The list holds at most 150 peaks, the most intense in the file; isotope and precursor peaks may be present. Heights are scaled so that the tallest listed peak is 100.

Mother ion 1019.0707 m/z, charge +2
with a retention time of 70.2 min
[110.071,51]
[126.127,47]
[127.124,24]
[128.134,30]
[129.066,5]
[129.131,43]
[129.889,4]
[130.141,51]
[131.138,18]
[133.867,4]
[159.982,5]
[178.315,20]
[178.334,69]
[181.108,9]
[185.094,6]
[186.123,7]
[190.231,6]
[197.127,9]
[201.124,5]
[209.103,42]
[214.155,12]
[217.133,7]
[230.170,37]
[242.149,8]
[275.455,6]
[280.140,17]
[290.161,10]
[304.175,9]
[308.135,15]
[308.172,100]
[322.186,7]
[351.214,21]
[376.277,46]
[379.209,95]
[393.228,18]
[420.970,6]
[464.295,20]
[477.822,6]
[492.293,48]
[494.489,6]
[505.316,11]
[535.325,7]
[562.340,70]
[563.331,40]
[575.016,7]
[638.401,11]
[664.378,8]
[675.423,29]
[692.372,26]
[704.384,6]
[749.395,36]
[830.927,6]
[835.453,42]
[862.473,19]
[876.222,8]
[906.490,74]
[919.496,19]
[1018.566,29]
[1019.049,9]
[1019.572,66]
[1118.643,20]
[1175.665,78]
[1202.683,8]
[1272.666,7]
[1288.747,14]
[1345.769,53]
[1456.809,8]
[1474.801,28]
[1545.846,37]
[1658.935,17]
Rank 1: VAHALAEGLGVIAC[Carbamidomethyl]IGEK[TMT6plex]
Certainty: 99%
Alternatives: none found
Chemical formula: C87[13C]4H154N23[15N]O26S; Error: -1.1 ppm; Share of listed intensity explained: 77%; Backbone bonds with an ion: 14 of 17; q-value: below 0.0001; Protein match: Triosephosphate isomerase (TPI1, P60174); Location: 114-131; Residues the ladder does not order: V1-H3, V11-I12
Identified fragments:
m/z 376.277: y1
m/z 505.316: y2
m/z 562.340: y3
m/z 675.423: y4
m/z 835.453: y5
m/z 906.490: y6
m/z 1118.643: y8
m/z 1175.665: y9
m/z 1288.747: y10
m/z 1345.769: y11
m/z 1474.801: y12
m/z 1545.846: y13
m/z 1658.935: y14
m/z 308.172: b3
m/z 379.209: b4
m/z 492.293: b5
m/z 563.331: b6
m/z 692.372: b7
m/z 749.395: b8
m/z 862.473: b9
m/z 919.496: b10
m/z 1202.683: b13
m/z 664.378: y11-H2O^2
m/z 1456.809: y12-H2O
m/z 290.161: b3-H2O
m/z 351.214: a4
m/z 464.295: a5
m/z 181.108: int(AH-CO)
m/z 209.103: int(AH)
m/z 280.140: int(AHA)
m/z 322.186: int(HAL)
m/z 110.071: imm(H)
m/z 230.170: intact tag
m/z 126.127: tag reporter
m/z 127.124: tag reporter
m/z 128.134: tag reporter
m/z 129.131: tag reporter
m/z 130.141: tag reporter
m/z 131.138: tag reporter

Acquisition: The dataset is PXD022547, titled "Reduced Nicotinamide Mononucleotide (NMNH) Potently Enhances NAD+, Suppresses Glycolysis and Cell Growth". The sample under study is from Homo sapiens. Sample conditions: material: cultured cells. Proteins were digested with trypsin. Spectra from Orbitrap Fusion Lumos, fragmentation method HCD.